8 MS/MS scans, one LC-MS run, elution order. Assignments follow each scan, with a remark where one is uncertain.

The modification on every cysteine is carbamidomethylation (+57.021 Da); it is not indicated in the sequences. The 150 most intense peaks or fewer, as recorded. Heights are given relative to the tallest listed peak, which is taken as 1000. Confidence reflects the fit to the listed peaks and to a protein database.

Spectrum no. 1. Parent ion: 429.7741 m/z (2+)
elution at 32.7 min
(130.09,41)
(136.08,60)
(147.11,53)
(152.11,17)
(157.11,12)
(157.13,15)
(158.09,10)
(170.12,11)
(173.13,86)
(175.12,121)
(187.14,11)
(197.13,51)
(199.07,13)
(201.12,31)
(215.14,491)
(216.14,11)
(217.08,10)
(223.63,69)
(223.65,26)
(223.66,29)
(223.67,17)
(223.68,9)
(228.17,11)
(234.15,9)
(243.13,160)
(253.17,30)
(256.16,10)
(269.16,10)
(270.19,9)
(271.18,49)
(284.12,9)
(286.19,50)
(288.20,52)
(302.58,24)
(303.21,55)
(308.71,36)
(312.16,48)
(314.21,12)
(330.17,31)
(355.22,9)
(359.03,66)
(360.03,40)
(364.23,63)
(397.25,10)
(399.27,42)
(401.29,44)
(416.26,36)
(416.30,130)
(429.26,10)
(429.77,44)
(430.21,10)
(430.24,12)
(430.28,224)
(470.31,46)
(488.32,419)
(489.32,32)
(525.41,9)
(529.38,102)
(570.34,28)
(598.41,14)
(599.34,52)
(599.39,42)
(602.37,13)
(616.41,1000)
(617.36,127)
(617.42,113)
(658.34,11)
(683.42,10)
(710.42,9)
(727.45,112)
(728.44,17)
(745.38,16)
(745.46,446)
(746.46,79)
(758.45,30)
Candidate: LESIIRK [65%]; IESILRK [30%]
Fragment ions, assuming the first: 130.09 y1-NH3 | 147.11 y1 | 173.13 int(SI-CO) | 199.07 int(ES-H2O) | 201.12 int(SI) | 215.14 a2 | 216.14 a2 isotope | 217.08 int(ES) | 243.13 b2 | 270.19 int(IR) | 286.19 y2-NH3 | 303.21 y2 | 308.71 y5++ | 312.16 b3-H2O | 314.21 int(SII) | 330.17 b3 | 364.23 y6-H2O++ | 399.27 y3-NH3 | 416.30 y3 | 429.77 prec++ | 470.31 int(SIIR) | 529.38 y4 | 598.41 y5-H2O | 599.39 y5-NH3 | 616.41 y5 | 617.42 y5 isotope | 727.45 y6-H2O | 728.44 y6-H2O isotope | 745.46 y6 | 746.46 y6 isotope

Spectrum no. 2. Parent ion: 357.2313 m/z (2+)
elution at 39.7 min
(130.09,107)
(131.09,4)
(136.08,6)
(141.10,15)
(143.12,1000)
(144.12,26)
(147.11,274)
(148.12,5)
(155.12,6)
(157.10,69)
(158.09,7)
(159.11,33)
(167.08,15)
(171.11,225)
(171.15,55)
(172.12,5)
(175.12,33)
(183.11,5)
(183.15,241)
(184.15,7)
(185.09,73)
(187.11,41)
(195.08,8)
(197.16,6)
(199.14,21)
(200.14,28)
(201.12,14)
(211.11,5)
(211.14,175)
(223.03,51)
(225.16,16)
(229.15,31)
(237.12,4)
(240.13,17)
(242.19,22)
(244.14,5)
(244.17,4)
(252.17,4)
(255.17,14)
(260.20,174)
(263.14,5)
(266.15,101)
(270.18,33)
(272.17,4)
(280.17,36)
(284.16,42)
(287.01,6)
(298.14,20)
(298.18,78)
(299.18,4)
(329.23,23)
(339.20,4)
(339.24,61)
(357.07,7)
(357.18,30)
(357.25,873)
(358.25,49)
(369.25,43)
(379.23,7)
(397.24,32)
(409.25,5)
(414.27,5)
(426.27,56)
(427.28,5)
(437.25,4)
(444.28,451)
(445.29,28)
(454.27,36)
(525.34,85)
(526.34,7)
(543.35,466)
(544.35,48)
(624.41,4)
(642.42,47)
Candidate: AVVSPLK [75%]; anything else [25%]
Fragment ions: 130.09 y1-NH3 | 131.09 y1-NH3 isotope | 143.12 a2 | 144.12 a2 isotope | 147.11 y1 | 148.12 y1 isotope | 157.10 int(SP-CO) | 159.11 int(VS-CO) | 167.08 int(SP-H2O) | 171.11 b2 | 171.15 int(VV-CO) | 172.12 b2 isotope | 183.15 int(PL-CO) | 184.15 int(PL-CO) isotope | 185.09 int(SP) | 187.11 int(VS) | 199.14 int(VV) | 211.14 int(PL) | 242.19 a3 | 252.17 b3-H2O | 260.20 y2 | 266.15 int(VSP-H2O) | 270.18 b3 | 280.17 int(SPL-H2O) | 284.16 int(VSP) | 298.18 int(SPL) | 299.18 int(SPL) isotope | 339.20 b4-H2O | 339.24 y3-H2O | 397.24 int(VSPL) | 426.27 y4-H2O | 427.28 y4-H2O isotope | 444.28 y4 | 445.29 y4 isotope | 454.27 b5 | 525.34 y5-H2O | 526.34 y5-H2O isotope | 543.35 y5 | 544.35 y5 isotope | 624.41 y6-H2O | 642.42 y6

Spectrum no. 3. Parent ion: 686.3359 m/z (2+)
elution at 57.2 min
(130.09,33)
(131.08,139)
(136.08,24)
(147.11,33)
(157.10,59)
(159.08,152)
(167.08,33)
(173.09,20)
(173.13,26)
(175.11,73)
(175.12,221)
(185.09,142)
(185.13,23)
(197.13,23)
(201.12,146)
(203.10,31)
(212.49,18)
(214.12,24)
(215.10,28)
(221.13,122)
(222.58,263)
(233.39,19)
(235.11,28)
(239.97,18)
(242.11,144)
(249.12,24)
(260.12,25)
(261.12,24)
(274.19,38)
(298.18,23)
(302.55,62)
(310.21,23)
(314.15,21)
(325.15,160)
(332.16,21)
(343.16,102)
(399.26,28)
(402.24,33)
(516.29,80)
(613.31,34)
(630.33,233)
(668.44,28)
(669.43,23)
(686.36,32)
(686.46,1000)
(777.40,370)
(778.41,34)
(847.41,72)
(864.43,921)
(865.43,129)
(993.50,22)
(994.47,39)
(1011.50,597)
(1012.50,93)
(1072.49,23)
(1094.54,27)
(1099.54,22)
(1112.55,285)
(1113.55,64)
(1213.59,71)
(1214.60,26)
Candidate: none found

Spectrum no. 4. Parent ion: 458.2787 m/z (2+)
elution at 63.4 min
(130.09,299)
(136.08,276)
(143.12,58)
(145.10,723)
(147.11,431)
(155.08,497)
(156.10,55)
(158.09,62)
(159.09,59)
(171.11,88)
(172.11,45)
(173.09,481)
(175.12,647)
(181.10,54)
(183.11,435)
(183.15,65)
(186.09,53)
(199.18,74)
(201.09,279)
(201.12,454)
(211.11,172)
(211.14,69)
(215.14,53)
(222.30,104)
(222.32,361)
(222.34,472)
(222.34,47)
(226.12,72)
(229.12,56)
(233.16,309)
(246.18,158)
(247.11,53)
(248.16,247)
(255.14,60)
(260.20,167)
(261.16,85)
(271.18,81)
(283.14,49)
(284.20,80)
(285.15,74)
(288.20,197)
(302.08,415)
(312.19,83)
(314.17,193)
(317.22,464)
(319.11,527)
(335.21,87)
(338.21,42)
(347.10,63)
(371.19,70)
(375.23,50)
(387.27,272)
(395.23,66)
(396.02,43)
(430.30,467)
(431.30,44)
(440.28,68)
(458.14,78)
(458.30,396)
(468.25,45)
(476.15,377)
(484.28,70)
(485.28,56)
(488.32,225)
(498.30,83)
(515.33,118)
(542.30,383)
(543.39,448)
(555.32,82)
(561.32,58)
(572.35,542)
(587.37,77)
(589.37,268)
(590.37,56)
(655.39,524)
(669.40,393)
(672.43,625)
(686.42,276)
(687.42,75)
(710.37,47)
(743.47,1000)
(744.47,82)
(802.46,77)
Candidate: ATAELLGLK [98%]
Fragment ions: 130.09 y1-NH3 | 145.10 a2 | 147.11 y1 | 155.08 b2-H2O | 173.09 b2 | 226.12 b3-H2O | 260.20 y2 | 284.20 int(LLG) | 314.17 int(AEL) | 317.22 y3 | 430.30 y4 | 431.30 y4 isotope | 543.39 y5 | 672.43 y6 | 743.47 y7 | 744.47 y7 isotope

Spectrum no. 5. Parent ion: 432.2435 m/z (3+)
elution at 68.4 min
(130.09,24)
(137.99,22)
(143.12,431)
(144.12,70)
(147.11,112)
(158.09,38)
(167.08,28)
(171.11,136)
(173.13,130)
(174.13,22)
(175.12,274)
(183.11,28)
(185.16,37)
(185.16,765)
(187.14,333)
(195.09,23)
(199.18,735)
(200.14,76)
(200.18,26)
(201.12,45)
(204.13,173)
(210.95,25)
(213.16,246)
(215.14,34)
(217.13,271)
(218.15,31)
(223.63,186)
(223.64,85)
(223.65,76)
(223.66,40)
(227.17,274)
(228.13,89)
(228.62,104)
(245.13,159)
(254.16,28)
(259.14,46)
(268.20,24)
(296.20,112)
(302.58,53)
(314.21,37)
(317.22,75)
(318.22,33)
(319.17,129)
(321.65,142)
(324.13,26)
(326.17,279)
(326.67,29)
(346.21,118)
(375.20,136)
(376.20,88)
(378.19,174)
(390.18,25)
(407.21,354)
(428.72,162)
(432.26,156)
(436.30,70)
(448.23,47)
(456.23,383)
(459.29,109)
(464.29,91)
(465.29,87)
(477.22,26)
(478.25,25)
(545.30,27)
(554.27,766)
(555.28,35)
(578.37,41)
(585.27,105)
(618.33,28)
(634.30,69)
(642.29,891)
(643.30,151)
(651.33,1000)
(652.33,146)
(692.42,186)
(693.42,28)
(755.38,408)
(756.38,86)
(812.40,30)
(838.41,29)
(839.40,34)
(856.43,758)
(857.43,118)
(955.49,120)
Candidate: unidentified
Part of the spectrum fits: LLLVTLGEHGSR (3+), giving 175.12 y1 | 227.17 b2 | 319.17 y3 | 456.23 y4 | 585.27 y5 | 642.29 y6 | 755.38 y7 | 856.43 y8 | 955.49 y9

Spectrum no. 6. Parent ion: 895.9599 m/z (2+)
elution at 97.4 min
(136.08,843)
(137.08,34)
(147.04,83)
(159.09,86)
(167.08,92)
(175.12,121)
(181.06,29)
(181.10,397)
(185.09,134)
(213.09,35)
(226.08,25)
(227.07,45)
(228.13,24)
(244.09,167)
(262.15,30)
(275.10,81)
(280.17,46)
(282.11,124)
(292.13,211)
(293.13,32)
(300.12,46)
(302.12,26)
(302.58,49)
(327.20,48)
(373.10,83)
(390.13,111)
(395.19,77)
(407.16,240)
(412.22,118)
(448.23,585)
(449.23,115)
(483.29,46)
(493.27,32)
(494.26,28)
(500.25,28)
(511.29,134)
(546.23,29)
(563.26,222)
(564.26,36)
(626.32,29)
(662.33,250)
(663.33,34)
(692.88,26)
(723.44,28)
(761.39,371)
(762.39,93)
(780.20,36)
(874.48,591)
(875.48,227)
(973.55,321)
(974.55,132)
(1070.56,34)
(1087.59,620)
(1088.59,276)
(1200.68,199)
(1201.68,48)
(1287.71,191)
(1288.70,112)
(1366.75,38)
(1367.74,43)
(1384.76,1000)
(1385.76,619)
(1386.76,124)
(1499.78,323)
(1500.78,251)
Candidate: none found

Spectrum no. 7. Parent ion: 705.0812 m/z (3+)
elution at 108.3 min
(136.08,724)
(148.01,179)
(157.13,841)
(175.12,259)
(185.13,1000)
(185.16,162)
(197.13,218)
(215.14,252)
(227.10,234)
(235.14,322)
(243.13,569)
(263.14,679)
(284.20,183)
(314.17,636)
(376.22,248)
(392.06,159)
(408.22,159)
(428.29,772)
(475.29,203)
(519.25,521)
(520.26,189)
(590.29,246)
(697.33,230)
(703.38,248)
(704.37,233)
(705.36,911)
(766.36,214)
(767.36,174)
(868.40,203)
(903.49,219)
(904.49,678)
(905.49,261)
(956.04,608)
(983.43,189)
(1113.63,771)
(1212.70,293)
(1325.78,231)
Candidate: ALELVYVLVNETNVKPLAK [90%]
Fragment ions: 136.08 immonium Y | 157.13 a2 | 185.13 b2 | 215.14 int(LE-CO) | 235.14 int(VY-CO) | 243.13 int(LE) | 263.14 int(VY) | 314.17 b3 | 376.22 int(LVY) | 428.29 y4 | 475.29 int(LVYV) | 1113.63 y10 | 1212.70 y11 | 1325.78 y12
Probable co-eluting peptide: HLSDPFGNNLLTVIAGSAER (3+), giving 175.12 y1 | 519.25 y5 | 590.29 y6 | 697.33 b6 | 703.38 y7 | 903.49 y9

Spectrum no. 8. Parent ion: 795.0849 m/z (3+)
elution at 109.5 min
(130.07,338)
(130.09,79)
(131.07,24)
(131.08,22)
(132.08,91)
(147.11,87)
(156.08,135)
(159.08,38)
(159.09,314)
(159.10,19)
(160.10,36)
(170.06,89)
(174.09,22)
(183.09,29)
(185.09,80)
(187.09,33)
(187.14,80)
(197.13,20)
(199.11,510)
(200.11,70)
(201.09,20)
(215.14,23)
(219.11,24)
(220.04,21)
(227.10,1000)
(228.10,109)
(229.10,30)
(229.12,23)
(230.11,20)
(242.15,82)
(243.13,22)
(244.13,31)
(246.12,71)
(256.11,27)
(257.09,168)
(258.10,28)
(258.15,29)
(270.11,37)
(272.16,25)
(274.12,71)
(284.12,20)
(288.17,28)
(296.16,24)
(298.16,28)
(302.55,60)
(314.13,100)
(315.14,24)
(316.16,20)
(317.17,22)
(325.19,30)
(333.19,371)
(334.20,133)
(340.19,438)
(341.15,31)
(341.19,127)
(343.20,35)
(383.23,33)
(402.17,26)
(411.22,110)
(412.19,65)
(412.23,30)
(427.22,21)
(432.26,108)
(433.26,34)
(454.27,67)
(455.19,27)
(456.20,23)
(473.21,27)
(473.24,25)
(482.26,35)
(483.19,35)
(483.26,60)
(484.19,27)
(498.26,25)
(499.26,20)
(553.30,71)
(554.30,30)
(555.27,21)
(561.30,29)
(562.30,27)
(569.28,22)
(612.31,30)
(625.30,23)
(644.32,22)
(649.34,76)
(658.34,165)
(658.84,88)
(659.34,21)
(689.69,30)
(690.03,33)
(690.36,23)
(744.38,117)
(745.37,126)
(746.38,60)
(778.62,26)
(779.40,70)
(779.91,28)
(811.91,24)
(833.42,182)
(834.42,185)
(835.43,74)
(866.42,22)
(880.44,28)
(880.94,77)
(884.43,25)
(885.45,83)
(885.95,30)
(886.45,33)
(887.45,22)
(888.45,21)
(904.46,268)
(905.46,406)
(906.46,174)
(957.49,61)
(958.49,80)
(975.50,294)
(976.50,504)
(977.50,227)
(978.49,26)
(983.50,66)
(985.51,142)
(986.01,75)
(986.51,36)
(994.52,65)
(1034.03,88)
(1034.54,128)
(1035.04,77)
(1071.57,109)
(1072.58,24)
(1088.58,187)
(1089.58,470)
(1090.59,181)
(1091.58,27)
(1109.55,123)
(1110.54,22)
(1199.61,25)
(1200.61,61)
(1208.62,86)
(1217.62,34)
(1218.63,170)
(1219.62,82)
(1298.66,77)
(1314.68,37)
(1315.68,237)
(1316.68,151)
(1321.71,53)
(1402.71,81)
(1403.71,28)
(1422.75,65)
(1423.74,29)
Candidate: SALQTIFAETLVDSKDEFLQK [90%]
Fragment ions: 130.09 y1-NH3 | 131.08 a2 | 147.11 y1 | 159.08 b2 | 258.15 y2-NH3 | 272.16 b3 | 483.26 b5-H2O | 779.40 y6 | 811.91 y14++ | 885.45 y15++ | 885.95 y15++ isotope | 886.45 y15++ 2nd isotope | 994.52 y8 | 1109.55 y9 | 1110.54 y9 isotope | 1208.62 y10 | 1321.71 y11 | 1422.75 y12 | 1423.74 y12 isotope

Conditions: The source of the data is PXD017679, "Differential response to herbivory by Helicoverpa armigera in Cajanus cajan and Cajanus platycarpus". The sample analysed here came from Cajanus cajan. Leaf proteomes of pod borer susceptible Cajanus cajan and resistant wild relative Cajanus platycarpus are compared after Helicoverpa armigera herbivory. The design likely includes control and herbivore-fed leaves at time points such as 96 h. Conditions of this sample: material: leaf. Digestion protease: trypsin. MS/MS acquired on Q Exactive HF.